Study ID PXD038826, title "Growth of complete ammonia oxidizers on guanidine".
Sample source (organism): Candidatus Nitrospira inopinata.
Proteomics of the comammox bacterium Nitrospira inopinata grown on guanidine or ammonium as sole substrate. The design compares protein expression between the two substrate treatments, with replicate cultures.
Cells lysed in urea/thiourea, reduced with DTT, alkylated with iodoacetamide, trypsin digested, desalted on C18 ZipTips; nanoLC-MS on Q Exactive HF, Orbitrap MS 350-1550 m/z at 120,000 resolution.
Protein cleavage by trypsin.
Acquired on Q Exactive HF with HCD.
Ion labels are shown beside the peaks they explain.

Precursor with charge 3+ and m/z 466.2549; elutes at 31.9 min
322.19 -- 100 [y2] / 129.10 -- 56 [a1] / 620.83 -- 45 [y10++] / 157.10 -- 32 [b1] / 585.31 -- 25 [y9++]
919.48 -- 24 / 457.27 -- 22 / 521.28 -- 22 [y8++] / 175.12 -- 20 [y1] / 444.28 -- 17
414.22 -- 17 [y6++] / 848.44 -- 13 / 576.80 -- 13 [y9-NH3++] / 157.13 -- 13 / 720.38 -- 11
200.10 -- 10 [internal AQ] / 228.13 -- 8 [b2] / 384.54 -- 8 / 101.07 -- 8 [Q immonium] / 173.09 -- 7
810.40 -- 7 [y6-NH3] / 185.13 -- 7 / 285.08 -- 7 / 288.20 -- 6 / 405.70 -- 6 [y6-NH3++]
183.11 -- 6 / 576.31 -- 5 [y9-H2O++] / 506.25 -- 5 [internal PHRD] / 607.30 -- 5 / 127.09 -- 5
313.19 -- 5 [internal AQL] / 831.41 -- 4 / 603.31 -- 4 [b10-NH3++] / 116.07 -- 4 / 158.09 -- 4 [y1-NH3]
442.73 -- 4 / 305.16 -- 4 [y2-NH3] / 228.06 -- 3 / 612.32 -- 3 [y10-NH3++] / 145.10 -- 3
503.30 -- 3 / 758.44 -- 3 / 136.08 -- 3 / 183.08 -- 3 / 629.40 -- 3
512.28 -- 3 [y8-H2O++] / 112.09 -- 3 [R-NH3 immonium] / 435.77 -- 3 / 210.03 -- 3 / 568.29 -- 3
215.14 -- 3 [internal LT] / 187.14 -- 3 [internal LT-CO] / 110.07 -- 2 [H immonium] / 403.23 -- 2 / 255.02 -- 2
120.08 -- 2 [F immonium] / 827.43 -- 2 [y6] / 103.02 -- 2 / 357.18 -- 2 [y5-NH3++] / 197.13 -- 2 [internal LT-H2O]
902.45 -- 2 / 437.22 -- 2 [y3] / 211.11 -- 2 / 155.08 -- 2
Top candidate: (+43.01)-LAQLTPHRDFR, 85%
Modifications: carbamylation on the N-terminus
Chemical formula: C61H97N21O17
Theoretical neutral mass: 1395.7371 Da
Precursor error: +4.1 ppm
Share of listed intensity explained: 67%
Cleavages seen: 7 of 10
Species: Candidatus Nitrospira
Observed mass: 1395.743 Da